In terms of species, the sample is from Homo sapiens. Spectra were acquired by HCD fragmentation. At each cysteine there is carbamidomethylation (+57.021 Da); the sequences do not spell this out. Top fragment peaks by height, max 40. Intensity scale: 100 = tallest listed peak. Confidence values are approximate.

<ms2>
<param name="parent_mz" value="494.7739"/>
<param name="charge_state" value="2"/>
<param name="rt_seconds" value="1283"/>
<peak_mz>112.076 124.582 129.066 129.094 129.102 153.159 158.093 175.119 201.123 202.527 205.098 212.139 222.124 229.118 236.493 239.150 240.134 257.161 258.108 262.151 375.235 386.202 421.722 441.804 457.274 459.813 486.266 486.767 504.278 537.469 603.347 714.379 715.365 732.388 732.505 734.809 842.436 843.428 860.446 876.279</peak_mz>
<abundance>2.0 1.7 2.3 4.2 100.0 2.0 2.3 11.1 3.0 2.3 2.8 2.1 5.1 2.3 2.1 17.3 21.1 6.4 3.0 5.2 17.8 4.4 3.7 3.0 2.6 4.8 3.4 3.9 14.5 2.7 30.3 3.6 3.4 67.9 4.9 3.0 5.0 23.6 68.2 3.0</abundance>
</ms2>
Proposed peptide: KQEVEISR, confident, 99%
PTMs: none; Formula: C41H73N13O15; Monoisotopic mass: 987.5349 Da; Precursor error: -1.7 ppm; Explained intensity: 68%
Marked peaks: 860.45 = y(7); 732.39 = y(6); 603.35 = y(5); 843.43 = y(7)-NH3; 240.13 = b(2)-NH3; 375.24 = y(3); 239.15 = b(2)-H2O; 504.28 = y(4); 175.12 = y(1); 257.16 = b(2); 262.15 = y(2); 842.44 = y(7)-H2O; 386.20 = b(3); 486.77 = parent-NH3^2 iso1; 421.72 = y(7)-H2O^2; 714.38 = y(6)-H2O; 486.27 = parent-NH3^2; 715.37 = y(6)-NH3; 201.12 = internal-IS; 258.11 = internal-QE; 229.12 = internal-EV; 158.09 = y(1)-NH3